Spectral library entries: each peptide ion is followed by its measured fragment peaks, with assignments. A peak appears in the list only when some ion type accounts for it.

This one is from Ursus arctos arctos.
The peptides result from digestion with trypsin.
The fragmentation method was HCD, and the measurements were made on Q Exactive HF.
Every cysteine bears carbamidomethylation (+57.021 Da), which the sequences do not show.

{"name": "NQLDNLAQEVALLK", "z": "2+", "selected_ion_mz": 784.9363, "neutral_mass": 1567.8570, "ms2": [[129.103,0.14,"y1-H2O"],[130.087,0.08,"y1-NH3"],[147.113,0.18,"y1"],[185.129,0.07,"internal-LA"],[215.115,0.05,"a2"],[225.098,0.04,"b2-H2O"],[226.083,0.52,"b2-NH3"],[228.135,0.05,"internal-NL"],[242.151,0.06,"internal-QL"],[243.110,1.00,"b2"],[258.110,0.06,"internal-QE"],[260.198,0.22,"y2"],[298.213,0.05,"internal-ALL"],[299.172,0.07,"internal-NLA"],[329.146,0.05,"internal-AQE"],[339.167,0.11,"b3-NH3"],[343.162,0.10,"internal-LDN"],[356.194,0.27,"b3"],[357.179,0.08,"internal-QLD"],[373.282,0.17,"y3"],[444.319,0.35,"y4"],[454.194,0.08,"b4-NH3"],[471.220,0.09,"b4"],[543.388,0.17,"y5"],[568.236,0.08,"b5-NH3"],[585.270,0.05,"b5"],[672.432,0.17,"y6"],[681.321,0.10,"b6-NH3"],[698.344,0.07,"b6"],[752.355,0.05,"b7-NH3"],[800.495,0.28,"y7"],[871.528,0.64,"y8"],[984.613,0.17,"y9"],[1098.654,0.21,"y10"],[1196.654,0.06,"y11-NH3"],[1213.683,0.42,"y11"],[1326.767,0.33,"y12"]]}
Estimated confidence: confident